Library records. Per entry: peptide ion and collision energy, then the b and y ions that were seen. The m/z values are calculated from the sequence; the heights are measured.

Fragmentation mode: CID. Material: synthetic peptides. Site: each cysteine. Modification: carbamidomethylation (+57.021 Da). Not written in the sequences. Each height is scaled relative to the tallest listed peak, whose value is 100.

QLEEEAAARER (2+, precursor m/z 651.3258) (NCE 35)
ion 1127.533: 34.0 (b10+)
ion 1060.502: 2.0 (y9+)
ion 998.490: 8.0 (b9+)
ion 931.459: 3.0 (y8+)
ion 802.417: 6.0 (y7+)
ion 771.352: 5.0 (b7+)
ion 700.315: 7.0 (b6+)
ion 673.374: 27.0 (y6+)
ion 629.278: 100.0 (b5+)
ion 602.337: 30.0 (y5+)
ion 587.297: 35.0 (y10++)
ion 564.270: 8.0 (b10++)
ion 531.300: 15.0 (y4+)
ion 500.235: 7.0 (b4+)
ion 466.233: 30.0 (y8++)
ion 401.712: 18.0 (y7++)
ion 371.193: 4.0 (b3+)
ion 337.191: 17.0 (y6++)
ion 304.162: 6.0 (y2+)
ion 242.150: 1.0 (b2+)

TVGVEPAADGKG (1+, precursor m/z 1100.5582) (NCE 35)
ion 1025.526: 19.0 (b11+)
ion 999.511: 2.0 (y11+)
ion 900.442: 39.0 (y10+)
ion 897.431: 7.0 (b10+)
ion 843.421: 3.0 (y9+)
ion 840.410: 33.0 (b9+)
ion 744.352: 14.0 (y8+)
ion 725.383: 11.0 (b8+)
ion 654.346: 7.0 (b7+)
ion 615.310: 100.0 (y7+)
ion 583.309: 3.0 (b6+)
ion 518.257: 2.0 (y6+)
ion 486.256: 6.0 (b5+)
ion 447.220: 2.0 (y5+)
ion 376.183: 4.0 (y4+)

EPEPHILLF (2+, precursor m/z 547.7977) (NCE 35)
ion 929.509: 12.5 (b8+)
ion 816.425: 8.3 (b7+)
ion 739.450: 29.2 (y6+)
ion 703.341: 12.5 (b6+)
ion 590.257: 8.3 (b5+)
ion 505.338: 8.3 (y4+)
ion 483.276: 4.2 (y8++)
ion 465.258: 83.3 (b8++)
ion 434.750: 8.3 (y7++)
ion 408.716: 8.3 (b7++)
ion 392.254: 8.3 (y3+)
ion 279.170: 66.7 (y2+)
ion 227.103: 8.3 (b2+)
ion 166.086: 100.0 (y1+)